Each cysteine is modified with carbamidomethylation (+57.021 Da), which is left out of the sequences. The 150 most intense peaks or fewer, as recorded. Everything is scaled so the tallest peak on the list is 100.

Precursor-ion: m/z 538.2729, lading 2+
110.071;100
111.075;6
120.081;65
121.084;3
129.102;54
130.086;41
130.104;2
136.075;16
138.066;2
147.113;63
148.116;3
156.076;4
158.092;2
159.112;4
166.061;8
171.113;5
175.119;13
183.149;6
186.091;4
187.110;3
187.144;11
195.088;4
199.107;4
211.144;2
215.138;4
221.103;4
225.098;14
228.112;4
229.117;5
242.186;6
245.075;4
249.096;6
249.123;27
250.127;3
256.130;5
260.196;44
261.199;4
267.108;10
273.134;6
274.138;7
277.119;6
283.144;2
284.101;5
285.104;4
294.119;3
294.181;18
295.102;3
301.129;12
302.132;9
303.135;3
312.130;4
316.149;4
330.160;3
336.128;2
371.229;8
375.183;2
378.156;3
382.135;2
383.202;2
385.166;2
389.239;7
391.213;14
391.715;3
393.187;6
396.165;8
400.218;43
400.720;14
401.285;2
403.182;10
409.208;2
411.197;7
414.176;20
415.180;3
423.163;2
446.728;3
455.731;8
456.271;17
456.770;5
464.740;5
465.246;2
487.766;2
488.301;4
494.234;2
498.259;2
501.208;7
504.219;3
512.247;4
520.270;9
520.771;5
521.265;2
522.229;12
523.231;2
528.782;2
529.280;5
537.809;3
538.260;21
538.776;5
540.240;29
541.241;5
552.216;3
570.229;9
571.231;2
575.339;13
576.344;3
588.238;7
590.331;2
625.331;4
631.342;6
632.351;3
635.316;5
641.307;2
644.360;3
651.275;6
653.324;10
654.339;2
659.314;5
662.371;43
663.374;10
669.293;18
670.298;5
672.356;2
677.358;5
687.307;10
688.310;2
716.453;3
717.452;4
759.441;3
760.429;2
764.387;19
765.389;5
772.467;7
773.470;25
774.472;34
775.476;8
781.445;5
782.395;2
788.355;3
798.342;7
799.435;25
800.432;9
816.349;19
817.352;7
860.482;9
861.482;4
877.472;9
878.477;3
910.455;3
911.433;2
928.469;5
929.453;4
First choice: FEHSSVELK
Certainty: 0.99
Runners-up: nothing close
PTMs: none
From protein: S-formylglutathione hydrolase (Esd, Q9R0P3)
Protein positions: 19-27
Measured neutral mass: 1074.531 Da
Order not fixed by the main ion series: none
Peak assignments: 147.11 (y1 +K), 260.20 (y2 +L), 389.24 (y3 +E), 488.30 (y4 +V), 575.34 (y5 +S), 662.37 (y6 +S), 799.44 (y7 +H), 400.22 (y7(2+)), 928.47 (y8 +E), 464.74 (y8(2+)), 277.12 (b2 +FE), 414.18 (b3 +H), 501.21 (b4 +S), 588.24 (b5 +S), 687.31 (b6 +V), 816.35 (b7 +E), 129.10 (y1-H2O), 130.09 (y1-NH3), 242.19 (y2-H2O), 371.23 (y3-H2O), 644.36 (y6-H2O), 782.40 (y7-NH3), 391.21 (y7-H2O(2+)), 910.46 (y8-H2O), 455.73 (y8-H2O(2+)), 396.17 (b3-H2O), 570.23 (b5-H2O), 669.29 (b6-H2O), 798.34 (b7-H2O), 911.43 (b8-H2O), 249.12 (a2), 659.31 (a6), 788.36 (a7), 225.10 (internal-HS), 229.12 (internal-VE), 249.10 (internal-EH-H2O), 256.13 (internal-SSV-H2O), 267.11 (internal-EH), 274.14 (internal-SSV), 294.12 (internal-HSS-H2O), 312.13 (internal-HSS), 316.15 (internal-SVE), 403.18 (internal-SSVE), 411.20 (internal-HSSV), 110.07 (Imm-H), 120.08 (Imm-F), 111.08 (Imm-H iso1), 121.08 (Imm-F iso1), 130.10 (y1-H2O iso1), 148.12 (y1 iso1), 250.13 (a2 iso1), 261.20 (y2 iso1), 391.72 (y7-H2O(2+) iso1), 400.72 (y7(2+) iso1), 415.18 (b3 iso1), 465.25 (y8(2+) iso1), 571.23 (b5-H2O iso1), 576.34 (y5 iso1), 663.37 (y6 iso1), 670.30 (b6-H2O iso1), 688.31 (b6 iso1), 800.43 (y7 iso1), 817.35 (b7 iso1)

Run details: The sample derives from Mus musculus. The protease here was trypsin. Instrument: Orbitrap Exploris 480; fragmentation: HCD.